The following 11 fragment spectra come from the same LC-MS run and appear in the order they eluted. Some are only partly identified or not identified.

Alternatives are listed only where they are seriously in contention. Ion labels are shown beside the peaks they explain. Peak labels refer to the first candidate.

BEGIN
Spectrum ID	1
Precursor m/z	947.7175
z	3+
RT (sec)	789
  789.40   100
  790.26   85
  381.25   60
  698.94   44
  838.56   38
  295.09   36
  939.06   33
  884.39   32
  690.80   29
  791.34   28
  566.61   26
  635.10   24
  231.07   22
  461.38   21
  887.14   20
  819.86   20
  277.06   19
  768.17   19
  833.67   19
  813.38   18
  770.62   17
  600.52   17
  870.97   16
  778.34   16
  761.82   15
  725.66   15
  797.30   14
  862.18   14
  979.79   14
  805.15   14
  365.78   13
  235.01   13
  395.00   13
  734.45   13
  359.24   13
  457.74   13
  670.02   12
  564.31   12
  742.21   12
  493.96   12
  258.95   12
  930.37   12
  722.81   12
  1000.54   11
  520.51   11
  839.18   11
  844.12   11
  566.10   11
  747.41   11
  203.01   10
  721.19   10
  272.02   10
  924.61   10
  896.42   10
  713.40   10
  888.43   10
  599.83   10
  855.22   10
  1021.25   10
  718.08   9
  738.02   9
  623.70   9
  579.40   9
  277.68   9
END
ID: unidentified

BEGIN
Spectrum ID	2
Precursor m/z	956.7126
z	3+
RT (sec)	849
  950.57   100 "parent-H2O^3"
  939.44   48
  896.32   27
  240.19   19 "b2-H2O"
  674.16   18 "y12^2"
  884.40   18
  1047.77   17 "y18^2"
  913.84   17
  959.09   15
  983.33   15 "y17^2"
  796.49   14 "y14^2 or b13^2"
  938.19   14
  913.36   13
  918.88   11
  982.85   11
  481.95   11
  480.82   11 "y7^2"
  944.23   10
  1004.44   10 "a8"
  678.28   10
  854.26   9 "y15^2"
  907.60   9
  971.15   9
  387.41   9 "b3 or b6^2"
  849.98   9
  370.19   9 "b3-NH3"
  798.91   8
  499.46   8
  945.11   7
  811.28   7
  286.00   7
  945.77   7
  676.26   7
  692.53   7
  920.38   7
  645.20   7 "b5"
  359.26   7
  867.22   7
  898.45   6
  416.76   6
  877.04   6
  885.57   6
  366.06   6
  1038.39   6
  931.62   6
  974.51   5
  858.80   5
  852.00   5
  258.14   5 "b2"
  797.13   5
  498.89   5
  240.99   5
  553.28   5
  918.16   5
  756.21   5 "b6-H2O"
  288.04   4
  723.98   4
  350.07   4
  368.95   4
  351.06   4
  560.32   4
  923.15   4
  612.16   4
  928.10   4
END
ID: EKEEEEEEEDEDASGGDQDQEERR with an M+1 precursor 0.99
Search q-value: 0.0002; Protein's organism: Mus musculus; Order taken from the database: E1-K2, D10-D12, A13-D17, Q18-R24

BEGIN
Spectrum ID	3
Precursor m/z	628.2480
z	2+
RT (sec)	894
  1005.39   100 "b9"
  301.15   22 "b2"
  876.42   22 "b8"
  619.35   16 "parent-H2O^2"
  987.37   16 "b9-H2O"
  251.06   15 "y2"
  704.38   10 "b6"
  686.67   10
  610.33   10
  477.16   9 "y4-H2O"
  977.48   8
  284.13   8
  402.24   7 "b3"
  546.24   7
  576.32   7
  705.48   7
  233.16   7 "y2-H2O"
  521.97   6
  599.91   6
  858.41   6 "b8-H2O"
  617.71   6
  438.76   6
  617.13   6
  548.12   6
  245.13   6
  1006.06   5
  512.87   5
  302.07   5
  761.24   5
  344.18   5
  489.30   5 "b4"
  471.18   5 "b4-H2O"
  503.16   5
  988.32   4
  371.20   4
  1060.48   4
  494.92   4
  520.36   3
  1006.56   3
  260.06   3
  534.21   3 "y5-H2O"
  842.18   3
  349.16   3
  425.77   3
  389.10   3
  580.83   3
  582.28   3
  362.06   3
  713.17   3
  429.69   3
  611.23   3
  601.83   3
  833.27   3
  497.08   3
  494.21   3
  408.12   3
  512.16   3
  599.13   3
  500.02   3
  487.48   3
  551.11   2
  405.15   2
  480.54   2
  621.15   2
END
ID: YHTSQSGDEMT 0.99
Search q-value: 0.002; Protein's organism: Mus musculus; Order taken from the database: Y1-H2, Q5-S6, G7-D8, M10-T11

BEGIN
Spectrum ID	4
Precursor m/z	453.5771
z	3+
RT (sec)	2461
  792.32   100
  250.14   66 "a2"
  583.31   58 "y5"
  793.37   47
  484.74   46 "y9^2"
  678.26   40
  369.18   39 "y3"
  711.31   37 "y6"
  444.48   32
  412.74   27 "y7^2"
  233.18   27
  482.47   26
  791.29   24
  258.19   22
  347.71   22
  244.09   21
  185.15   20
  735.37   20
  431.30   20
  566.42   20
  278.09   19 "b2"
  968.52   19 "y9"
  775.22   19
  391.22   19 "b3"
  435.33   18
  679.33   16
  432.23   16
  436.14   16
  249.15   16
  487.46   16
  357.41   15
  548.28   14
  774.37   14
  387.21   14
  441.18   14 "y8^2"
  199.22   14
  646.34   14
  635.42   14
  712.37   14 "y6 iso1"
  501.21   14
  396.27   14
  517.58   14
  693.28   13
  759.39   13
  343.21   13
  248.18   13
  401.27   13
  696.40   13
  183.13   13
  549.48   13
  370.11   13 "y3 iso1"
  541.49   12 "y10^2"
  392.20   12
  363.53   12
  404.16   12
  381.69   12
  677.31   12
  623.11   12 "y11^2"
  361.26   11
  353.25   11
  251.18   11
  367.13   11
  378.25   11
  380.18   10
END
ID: NYISGIQTIGHR 0.99
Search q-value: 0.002; Protein's organism: Mus musculus; Order taken from the database: T8-I9, G10-R12

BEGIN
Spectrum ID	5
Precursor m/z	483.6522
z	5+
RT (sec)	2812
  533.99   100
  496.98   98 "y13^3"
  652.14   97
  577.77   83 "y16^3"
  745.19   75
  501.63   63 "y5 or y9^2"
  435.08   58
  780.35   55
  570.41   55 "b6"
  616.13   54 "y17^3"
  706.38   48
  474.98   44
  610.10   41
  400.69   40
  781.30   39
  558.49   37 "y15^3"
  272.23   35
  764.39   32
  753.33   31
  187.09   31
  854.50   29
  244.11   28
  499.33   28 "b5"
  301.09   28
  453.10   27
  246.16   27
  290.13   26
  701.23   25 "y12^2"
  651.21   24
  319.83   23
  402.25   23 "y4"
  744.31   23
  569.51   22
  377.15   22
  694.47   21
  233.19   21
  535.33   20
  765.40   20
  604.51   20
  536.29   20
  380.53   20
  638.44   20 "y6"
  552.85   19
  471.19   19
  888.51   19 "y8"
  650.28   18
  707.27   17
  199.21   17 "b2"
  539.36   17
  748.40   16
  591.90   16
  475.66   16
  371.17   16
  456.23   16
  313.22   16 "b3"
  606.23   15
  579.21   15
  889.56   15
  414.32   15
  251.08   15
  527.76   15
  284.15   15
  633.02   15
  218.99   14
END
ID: VVNEGADGGQSVYHIHLHVLGGR 0.99
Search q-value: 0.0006; Protein's organism: Mus musculus; Order taken from the database: E4-G5, G9-Q10, V12-I15, H16-L17, H18-V19, L20-R23

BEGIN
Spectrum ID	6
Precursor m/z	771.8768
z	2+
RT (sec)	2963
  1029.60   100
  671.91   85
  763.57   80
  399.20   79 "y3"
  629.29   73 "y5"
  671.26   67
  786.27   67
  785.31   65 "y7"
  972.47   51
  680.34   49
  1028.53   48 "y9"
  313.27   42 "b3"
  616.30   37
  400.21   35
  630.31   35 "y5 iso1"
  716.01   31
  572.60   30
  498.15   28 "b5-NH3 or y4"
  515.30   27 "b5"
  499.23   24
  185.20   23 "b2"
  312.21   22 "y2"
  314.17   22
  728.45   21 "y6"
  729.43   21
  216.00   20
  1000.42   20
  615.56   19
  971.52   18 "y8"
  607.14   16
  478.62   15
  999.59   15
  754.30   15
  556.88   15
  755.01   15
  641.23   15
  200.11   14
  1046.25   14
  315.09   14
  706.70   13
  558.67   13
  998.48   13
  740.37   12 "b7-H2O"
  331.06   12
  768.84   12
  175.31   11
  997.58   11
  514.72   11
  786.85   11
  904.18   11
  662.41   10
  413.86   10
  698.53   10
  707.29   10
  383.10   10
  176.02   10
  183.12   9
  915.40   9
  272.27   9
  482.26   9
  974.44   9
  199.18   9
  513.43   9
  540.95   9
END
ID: LAQSN(deam)GWGVMVSHR 0.90
Order taken from the database: L1-A2, S4-N5, M10-V11, H13-R14

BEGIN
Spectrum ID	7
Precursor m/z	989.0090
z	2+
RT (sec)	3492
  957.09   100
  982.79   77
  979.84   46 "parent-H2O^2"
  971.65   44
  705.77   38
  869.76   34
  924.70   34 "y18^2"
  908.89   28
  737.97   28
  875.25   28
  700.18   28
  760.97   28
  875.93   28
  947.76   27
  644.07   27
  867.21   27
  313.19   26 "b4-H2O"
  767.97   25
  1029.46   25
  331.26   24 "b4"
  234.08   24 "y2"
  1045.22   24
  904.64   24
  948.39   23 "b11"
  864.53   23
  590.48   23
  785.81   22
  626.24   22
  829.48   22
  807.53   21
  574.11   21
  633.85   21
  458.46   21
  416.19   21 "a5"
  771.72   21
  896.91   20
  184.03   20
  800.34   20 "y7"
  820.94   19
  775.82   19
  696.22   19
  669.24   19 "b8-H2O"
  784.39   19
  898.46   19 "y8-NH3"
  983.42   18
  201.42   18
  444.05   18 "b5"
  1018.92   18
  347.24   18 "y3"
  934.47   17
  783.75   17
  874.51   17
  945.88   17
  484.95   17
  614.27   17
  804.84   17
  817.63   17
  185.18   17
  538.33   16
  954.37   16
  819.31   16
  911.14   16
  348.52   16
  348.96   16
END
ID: GATTIDGAGFGIDRPAELSK with an M+1 precursor 0.45 / something else 0.55

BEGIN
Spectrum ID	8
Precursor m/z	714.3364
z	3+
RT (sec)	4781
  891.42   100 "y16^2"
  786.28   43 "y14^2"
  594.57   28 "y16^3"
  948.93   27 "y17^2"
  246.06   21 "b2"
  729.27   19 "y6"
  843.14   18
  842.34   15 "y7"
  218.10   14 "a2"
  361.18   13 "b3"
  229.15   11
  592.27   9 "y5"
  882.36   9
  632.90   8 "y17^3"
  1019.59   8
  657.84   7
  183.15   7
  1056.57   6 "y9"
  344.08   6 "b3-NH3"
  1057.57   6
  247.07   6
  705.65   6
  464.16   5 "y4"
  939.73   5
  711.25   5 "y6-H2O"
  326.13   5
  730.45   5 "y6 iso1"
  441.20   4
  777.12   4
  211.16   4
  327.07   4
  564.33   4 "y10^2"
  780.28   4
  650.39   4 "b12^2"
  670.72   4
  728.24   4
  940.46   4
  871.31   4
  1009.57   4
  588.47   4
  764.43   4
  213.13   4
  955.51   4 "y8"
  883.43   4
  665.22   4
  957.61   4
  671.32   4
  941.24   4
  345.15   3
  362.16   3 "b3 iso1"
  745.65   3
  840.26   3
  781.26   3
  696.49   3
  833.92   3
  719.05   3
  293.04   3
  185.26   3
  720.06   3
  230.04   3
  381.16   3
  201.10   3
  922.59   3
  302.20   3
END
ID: NMDPLN(deam)DNVATLLHQSSDR 0.45 / NMDPLNDN(deam)VATLLHQSSDR 0.45 / something else 0.10
The site of the modification is ambiguous.
Protein's organism: Mus musculus

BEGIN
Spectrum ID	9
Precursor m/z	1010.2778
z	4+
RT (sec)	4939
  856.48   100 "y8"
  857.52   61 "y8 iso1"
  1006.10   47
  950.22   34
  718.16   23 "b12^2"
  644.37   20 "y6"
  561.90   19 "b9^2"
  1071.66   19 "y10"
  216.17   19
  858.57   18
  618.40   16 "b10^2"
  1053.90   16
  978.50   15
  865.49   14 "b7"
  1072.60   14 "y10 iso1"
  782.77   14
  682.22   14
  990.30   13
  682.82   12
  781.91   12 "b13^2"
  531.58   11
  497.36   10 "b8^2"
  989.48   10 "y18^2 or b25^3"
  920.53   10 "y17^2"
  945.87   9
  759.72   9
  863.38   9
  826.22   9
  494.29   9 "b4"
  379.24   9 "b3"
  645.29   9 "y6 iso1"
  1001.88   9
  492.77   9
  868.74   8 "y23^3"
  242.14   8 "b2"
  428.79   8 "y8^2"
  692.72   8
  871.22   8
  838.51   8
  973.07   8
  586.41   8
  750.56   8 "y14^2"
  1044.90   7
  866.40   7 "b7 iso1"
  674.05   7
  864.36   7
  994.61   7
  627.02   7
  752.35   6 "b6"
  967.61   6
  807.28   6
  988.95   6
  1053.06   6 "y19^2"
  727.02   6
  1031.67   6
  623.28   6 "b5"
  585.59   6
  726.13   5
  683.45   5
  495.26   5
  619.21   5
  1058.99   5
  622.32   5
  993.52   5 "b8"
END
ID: KLHDEEIQELQAQIQEQHVQIDVDVSKPDLTAALR with an M+1 precursor 0.80 / something else 0.20

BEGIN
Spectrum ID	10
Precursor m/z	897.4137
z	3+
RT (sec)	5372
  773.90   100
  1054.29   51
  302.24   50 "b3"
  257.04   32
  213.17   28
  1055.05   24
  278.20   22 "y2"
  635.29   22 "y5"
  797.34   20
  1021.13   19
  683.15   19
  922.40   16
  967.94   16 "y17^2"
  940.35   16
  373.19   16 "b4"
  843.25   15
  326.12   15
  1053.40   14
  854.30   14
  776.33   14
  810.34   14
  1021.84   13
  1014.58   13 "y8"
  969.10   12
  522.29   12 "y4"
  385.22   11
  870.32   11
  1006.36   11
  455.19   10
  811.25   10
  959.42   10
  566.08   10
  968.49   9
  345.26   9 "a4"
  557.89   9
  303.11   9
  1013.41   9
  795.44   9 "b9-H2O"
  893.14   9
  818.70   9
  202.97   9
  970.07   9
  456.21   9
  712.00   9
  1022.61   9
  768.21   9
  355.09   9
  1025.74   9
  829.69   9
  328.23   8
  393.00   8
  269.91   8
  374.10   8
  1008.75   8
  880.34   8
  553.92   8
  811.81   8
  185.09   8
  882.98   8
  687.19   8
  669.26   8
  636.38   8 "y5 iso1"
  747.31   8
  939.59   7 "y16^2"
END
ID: VAMAPDGNGGLYC(cam)ALADHQ(deam)ILEDMK 0.60 / VAMAPDGN(deam)GGLYC(cam)ALADHQILEDMK 0.30
The site of the modification is ambiguous.
Protein's organism: Mus musculus

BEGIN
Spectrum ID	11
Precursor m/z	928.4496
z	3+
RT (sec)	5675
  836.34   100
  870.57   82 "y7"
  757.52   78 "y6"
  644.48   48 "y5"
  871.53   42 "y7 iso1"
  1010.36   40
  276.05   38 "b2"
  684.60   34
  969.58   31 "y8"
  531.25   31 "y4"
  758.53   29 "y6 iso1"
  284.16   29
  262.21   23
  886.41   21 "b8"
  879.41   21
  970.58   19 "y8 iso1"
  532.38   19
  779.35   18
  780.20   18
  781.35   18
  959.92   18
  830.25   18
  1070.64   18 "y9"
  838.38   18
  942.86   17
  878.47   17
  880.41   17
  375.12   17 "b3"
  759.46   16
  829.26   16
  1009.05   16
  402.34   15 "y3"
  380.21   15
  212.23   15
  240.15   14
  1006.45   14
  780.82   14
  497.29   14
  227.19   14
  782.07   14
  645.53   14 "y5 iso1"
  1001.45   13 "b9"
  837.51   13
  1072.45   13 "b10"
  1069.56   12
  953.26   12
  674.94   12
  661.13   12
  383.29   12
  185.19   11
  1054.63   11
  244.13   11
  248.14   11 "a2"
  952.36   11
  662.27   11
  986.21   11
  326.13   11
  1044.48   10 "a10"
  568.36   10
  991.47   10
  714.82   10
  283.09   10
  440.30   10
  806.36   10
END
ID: DC(cam)VGPEVEN(deam)AC(cam)ANPAAGTVILLENLR 0.80 / something else 0.20

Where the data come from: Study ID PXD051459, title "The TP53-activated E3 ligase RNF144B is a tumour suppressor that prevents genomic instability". In terms of species, the sample is from Mus musculus. Recorded for this sample: material: oncogene-expressing (E1A, HRas G12V) mouse embryonic fibroblasts; genotype: Rnf144b knockdown (shRNA); medium: DMEM with 10% FBS. The protein sample was treated with trypsin for digestion. The measurements used Orbitrap Eclipse as the mass spectrometer and HCD for fragmentation. Low-resolution MS/MS; allow 0.5 m/z on fragment masses.